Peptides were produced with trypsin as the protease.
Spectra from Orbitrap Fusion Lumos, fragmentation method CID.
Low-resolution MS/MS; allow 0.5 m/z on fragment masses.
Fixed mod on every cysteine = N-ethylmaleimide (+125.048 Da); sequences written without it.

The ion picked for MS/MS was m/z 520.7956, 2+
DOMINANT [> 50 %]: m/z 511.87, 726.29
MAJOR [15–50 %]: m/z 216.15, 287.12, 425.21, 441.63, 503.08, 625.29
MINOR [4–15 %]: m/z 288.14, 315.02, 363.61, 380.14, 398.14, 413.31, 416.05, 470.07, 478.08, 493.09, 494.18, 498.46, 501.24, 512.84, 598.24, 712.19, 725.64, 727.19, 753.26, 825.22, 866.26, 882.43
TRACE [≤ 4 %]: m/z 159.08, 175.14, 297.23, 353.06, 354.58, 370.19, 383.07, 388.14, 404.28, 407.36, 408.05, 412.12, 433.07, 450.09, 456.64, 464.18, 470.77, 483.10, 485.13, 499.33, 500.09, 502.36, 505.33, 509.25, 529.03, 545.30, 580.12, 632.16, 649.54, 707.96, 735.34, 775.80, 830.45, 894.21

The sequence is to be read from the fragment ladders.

Precursor m/z 520.7956, charge 2+, neutral mass 1039.577 Da.

y ions read from the C-terminal end; the starting point is water plus a proton (19.018):
y1 175.14: +156.12 = R
y3 425.21: +250.07 = possibly H + L/I, or S + Y (order not shown)
y5 625.29: +200.08 = possibly A + E, or L/I + S, or T + V (order not shown)
y6 726.29: +101.00 = T
Subtracting the last y ion from MH+: 314.29 = possibly K/Q + W (order not shown)

Take a proton (1.007) as the start and read the b series from the N-terminus:
b? 315.02: +314.01 = possibly K/Q + W (order not shown)
b? 416.05: +101.03 = T
b? 529.03: +112.98 = L/I
b? 753.26: +224.23 = possibly H + S (order not shown)
b? 866.26: +113.00 = L/I
From the final b ion to the full peptide (MH+, water subtracted): 156.31 = R

Between the cleavages of b 529.03 and y 425.21, by the precursor mass: 87.35 = S
Between the cleavages of b 753.26 and y 425.21, by the precursor mass: 136.88 = H

Sequence with mass gaps: {314.01}TLSHLR. Mass does not tell L from I, so L stands for either.

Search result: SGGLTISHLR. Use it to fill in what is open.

314.01 = SGGL (calculated 314.159)
The whole peptide comes to 1039.577 Da, against 1039.577 measured.

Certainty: secure
Peaks accounted for: [(175.14, "y1+"), (425.21, "y3+"), (625.29, "y5+"), (726.29, "y6+"), (315.02, "b4+"), (416.05, "b5+"), (529.03, "b6+"), (753.26, "b8+"), (866.26, "b9+"), (494.18, "y4-H2O+"), (398.14, "b5-H2O+"), (598.24, "b7-H2O+"), (735.34, "b8-H2O+"), (287.12, "a4+"), (511.87, "p-H2O++"), (727.19, "y6+ iso1")]